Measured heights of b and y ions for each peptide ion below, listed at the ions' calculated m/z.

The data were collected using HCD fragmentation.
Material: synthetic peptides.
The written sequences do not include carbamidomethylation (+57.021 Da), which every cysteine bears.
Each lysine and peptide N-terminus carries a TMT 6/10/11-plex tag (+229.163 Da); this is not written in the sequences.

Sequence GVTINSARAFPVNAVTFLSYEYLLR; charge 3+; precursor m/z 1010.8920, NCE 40
175.119 | 94 [y1]
287.192 | 36 [b1]
288.203 | 16 [y2]
386.260 | 37 [b2]
487.308 | 41 [b3]
564.350 | 44 [y4]
600.392 | 39 [b4]
623.859 | 29 [b10^2]
714.435 | 25 [b5]
721.919 | 21 [b12^2]
778.941 | 47 [b13^2]
801.467 | 20 [b6]
814.460 | 100 [b14^2]
856.456 | 18 [y6]
863.994 | 43 [b15^2]
872.504 | 26 [b7]
914.518 | 61 [b16^2]
943.488 | 22 [y7]
988.052 | 27 [b17^2]
1056.572 | 26 [y8]
1203.641 | 17 [y9]
1304.688 | 36 [y10]
1403.757 | 24 [y11]
1687.905 | 20 [y14]

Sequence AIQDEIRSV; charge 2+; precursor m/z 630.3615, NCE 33
118.086 | 2 [y1]
205.118 | 18 [y2]
301.207 | 38 [b1]
361.219 | 8 [y3]
414.291 | 26 [b2]
474.303 | 100 [y4]
528.306 | 70 [b7^2]
542.350 | 16 [b3]
571.822 | 19 [b8^2]
603.346 | 79 [y5]
657.377 | 98 [b4]
718.373 | 7 [y6]
786.419 | 76 [b5]
846.432 | 11 [y7]
899.504 | 11 [b6]
959.516 | 14 [y8]

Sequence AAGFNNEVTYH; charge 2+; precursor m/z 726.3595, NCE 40
156.077 | 100 [y1]
301.207 | 15 [b1]
319.140 | 14 [y2]
372.244 | 12 [b2]
420.188 | 3 [y3]
429.266 | 24 [b3]
576.334 | 18 [b4]
690.377 | 19 [b5]
804.420 | 13 [b6]
933.463 | 12 [b7]
1032.531 | 2 [b8]

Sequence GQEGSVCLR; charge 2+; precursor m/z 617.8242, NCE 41
175.119 | 96 [y1]
287.192 | 21 [b1]
288.203 | 18 [y2]
415.250 | 25 [b2]
448.234 | 10 [y3]
544.293 | 25 [b3]
547.302 | 8 [y4]
601.314 | 30 [b4]
634.334 | 5 [y5]
688.346 | 100 [b5]
691.356 | 51 [y6]
787.415 | 48 [b6]
820.398 | 19 [y7]
947.445 | 30 [b7]
948.457 | 21 [y8]

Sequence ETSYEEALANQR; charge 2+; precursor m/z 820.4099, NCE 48
175.119 | 100 [y1]
303.178 | 22 [y2]
359.213 | 99 [b1]
417.220 | 11 [y3]
460.260 | 43 [b2]
488.258 | 17 [y4]
547.292 | 84 [b3]
601.342 | 7 [y5]
672.379 | 28 [y6]
710.356 | 59 [b4]
801.421 | 14 [y7]
839.398 | 93 [b5]
930.464 | 4 [y8]
968.441 | 69 [b6]
1039.478 | 24 [b7]
1093.527 | 3 [y9]
1281.607 | 4 [y11]

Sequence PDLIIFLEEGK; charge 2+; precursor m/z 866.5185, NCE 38
376.276 | 14 [y1]
433.297 | 40 [y2]
442.250 | 100 [b2]
555.334 | 49 [b3]
562.340 | 21 [y3]
668.418 | 46 [b4]
691.382 | 15 [y4]
781.502 | 27 [b5]
804.466 | 14 [y5]
928.570 | 15 [b6]
951.535 | 20 [y6]
1041.655 | 7 [b7]
1064.619 | 17 [y7]
1170.697 | 5 [b8]
1177.703 | 6 [y8]
1290.787 | 8 [y9]
1299.740 | 4 [b9]
1405.814 | 1 [y10]

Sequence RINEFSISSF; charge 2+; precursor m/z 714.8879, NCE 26
166.086 | 20 [y1]
253.118 | 30 [y2]
340.150 | 13 [y3]
386.271 | 3 [b1]
445.258 | 8 [b5^2]
453.234 | 4 [y4]
488.774 | 35 [b6^2]
540.266 | 4 [y5]
545.316 | 59 [b7^2]
588.832 | 100 [b8^2]
632.348 | 80 [b9^2]
687.335 | 4 [y6]
742.441 | 14 [b4]
889.509 | 14 [b5]
976.541 | 24 [b6]
1089.625 | 54 [b7]
1176.657 | 31 [b8]
1263.689 | 8 [b9]

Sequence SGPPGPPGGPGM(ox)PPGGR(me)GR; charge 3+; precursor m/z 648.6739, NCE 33
175.119 | 4 [y1]
230.143 | 3 [y4^2]
232.140 | 3 [y2]
307.180 | 3 [y6^2]
317.202 | 19 [b1]
355.706 | 61 [y7^2]
374.224 | 30 [b2]
429.224 | 4 [y8^2]
471.276 | 9 [b3]
506.261 | 12 [y10^2]
534.772 | 7 [y11^2]
611.809 | 4 [y13^2]
613.353 | 12 [y6]
625.351 | 100 [b5]
660.336 | 10 [y14^2]
688.846 | 5 [y15^2]
710.406 | 32 [y7]
722.403 | 7 [b6]
737.373 | 5 [y16^2]
785.899 | 11 [y17^2]
814.410 | 10 [y18^2]
856.941 | 2 [b17^2]
876.478 | 10 [b8]
885.451 | 4 [b18^2]
933.499 | 21 [b9]
1087.573 | 5 [b11]
1222.611 | 3 [y13]
1234.609 | 7 [b12]

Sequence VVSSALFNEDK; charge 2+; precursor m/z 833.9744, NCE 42
329.239 | 100 [b1]
376.276 | 82 [y1]
428.307 | 37 [b2]
491.303 | 18 [y2]
515.339 | 24 [b3]
602.371 | 31 [b4]
620.345 | 8 [y3]
673.408 | 34 [b5]
734.388 | 11 [y4]
786.492 | 17 [b6]
881.457 | 10 [y5]
933.561 | 4 [b7]
994.541 | 5 [y6]
1047.604 | 2 [b8]
1065.578 | 2 [y7]
1152.610 | 2 [y8]
1176.646 | 1 [b9]
1239.642 | 3 [y9]
1291.673 | 1 [b10]
1338.710 | 3 [y10]

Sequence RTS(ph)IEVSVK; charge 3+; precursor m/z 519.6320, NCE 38
193.639 | 3 [b1^2]
244.163 | 3 [b2^2]
327.662 | 8 [b3^2]
376.276 | 35 [y1]
384.204 | 1 [b4^2]
448.726 | 30 [b5^2]
475.344 | 17 [y2]
487.319 | 100 [b2]
498.260 | 7 [b6^2]
562.376 | 51 [y3]
661.445 | 26 [y4]
790.487 | 9 [y5]
903.571 | 5 [y6]

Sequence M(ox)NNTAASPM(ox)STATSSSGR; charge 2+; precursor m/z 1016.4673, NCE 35
175.119 | 63 [y1]
232.140 | 26 [y2]
319.172 | 46 [y3]
377.206 | 77 [b1]
406.204 | 60 [y4]
491.249 | 20 [b2]
493.237 | 77 [y5]
594.284 | 34 [y6]
605.291 | 20 [b3]
665.321 | 83 [y7]
706.339 | 37 [b4]
766.369 | 83 [y8]
777.376 | 54 [b5]
848.413 | 63 [b6]
853.401 | 86 [y9]
935.445 | 100 [b7]
1097.489 | 89 [y11]
1184.521 | 40 [y12]
1255.558 | 43 [y13]
1326.595 | 40 [y14]
1427.643 | 23 [y15]
1655.729 | 17 [y17]

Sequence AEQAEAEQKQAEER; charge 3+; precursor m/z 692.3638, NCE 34
175.119 | 100 [y1]
301.207 | 19 [b1]
304.162 | 50 [y2]
430.250 | 26 [b2]
433.204 | 4 [y3]
495.283 | 6 [y6^2]
504.241 | 10 [y4]
558.308 | 17 [b3]
559.312 | 53 [y7^2]
623.833 | 6 [y8^2]
629.346 | 18 [b4]
632.300 | 6 [y5]
659.352 | 64 [y9^2]
722.396 | 38 [b9^2]
723.873 | 7 [y10^2]
758.388 | 38 [b5]
759.391 | 25 [y11^2]
786.425 | 25 [b10^2]
821.944 | 18 [b11^2]
823.421 | 22 [y12^2]
829.425 | 12 [b6]
886.465 | 53 [b12^2]
887.942 | 22 [y13^2]
950.986 | 67 [b13^2]
958.468 | 17 [b7]
989.558 | 4 [y6]